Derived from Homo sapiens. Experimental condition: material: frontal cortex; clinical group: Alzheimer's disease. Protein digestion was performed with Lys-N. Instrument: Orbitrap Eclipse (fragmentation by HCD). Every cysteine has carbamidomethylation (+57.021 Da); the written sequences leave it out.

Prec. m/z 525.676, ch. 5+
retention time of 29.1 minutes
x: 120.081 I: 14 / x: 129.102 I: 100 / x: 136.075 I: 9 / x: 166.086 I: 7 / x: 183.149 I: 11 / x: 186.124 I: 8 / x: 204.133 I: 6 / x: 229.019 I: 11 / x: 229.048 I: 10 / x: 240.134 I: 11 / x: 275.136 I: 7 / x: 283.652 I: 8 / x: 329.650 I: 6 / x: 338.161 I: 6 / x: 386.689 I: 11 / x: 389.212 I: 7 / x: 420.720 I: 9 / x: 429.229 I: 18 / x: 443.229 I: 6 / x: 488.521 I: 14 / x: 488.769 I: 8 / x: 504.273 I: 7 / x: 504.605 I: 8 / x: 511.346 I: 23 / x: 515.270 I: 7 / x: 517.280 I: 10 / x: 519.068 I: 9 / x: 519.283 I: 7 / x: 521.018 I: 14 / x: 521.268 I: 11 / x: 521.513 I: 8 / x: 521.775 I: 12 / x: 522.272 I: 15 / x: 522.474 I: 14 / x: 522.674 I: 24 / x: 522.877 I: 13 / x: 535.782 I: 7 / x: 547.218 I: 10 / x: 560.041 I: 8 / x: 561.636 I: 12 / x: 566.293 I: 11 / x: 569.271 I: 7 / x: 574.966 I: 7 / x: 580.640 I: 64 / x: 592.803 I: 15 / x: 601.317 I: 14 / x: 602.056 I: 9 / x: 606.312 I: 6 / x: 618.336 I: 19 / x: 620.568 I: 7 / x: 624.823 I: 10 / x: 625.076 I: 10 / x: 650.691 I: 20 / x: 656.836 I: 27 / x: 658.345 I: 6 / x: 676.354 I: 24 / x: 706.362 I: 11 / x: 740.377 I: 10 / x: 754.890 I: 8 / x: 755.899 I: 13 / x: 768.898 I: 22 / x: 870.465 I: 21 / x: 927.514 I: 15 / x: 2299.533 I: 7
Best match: KEEKCPLGTAPALRGTRAPSDQGKG (0.90)
Modifications: only the fixed ones | Monoisotopic mass: 2623.3500 Da | Explained intensity: 29% | Protein: CRACD-like protein (CRACDL, Q6NV74) | Location: 724-748 | Taxon: Homo sapiens | Precursor neutral mass: 2623.344 Da
Assignments: 580.640: y18+++; 870.465: y18++; 650.691: y20+++; 618.336: y19+++; 522.272: b9++; 755.899: y15++; 561.636: y17+++; 240.134: b2-H2O; 386.689: b6++; 547.218: EEKC internal; 186.124: y2-H2O; 504.605: y15+++ iso1; 504.273: y15+++; 389.212: y4; 606.312: b11++; 204.133: y2; 338.161: b5++; 329.650: b5-NH3++; 443.229: b7++